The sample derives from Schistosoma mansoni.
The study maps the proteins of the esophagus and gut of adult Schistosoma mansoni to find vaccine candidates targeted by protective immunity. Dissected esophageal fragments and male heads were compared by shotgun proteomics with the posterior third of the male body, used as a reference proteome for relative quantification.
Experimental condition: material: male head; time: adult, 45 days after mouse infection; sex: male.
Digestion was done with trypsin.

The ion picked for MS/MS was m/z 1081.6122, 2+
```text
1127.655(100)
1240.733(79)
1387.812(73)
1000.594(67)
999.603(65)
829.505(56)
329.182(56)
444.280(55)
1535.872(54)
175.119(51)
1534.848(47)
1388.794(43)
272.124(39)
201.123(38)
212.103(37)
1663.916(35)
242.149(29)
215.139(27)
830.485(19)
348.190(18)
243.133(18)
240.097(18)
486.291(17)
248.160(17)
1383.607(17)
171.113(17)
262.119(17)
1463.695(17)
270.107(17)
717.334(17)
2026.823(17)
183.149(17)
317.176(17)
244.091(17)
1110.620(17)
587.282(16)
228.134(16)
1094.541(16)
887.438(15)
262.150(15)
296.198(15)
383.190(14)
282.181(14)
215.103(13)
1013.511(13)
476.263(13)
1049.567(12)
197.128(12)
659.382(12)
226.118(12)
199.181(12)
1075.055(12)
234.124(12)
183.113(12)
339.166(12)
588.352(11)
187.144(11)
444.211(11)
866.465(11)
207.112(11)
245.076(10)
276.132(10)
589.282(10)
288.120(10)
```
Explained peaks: 175.119: y1+ +R, 262.150: y2+ +S, 588.352: y6+, 659.382: y7+ +A, 999.603: y11+, 1127.655: y12+ +Q, 1240.733: y13+ +I, 1387.812: y14+ +F, 1534.848: y15+ +F, 171.113: b2+ +VA, 1110.620: y12-NH3+, 228.134: int. GLG, 242.149: int. GLA, 270.107: int. AES-H2O, 288.120: int. AES, 329.182: int. SLQ
Top hit: VAESLQFFIQGLGLAGGLVSR
Confidence: highly likely
Formula: C99H160N26O28; Intensity explained: 38%; From protein: Family S33 non-peptidase homologue (S33 family) (A0A3Q0KUE1); Precursor neutral mass: 2161.210 Da; Residues the ladder does not order: V1-A2, E3-Q6, G11-L14, G16-V19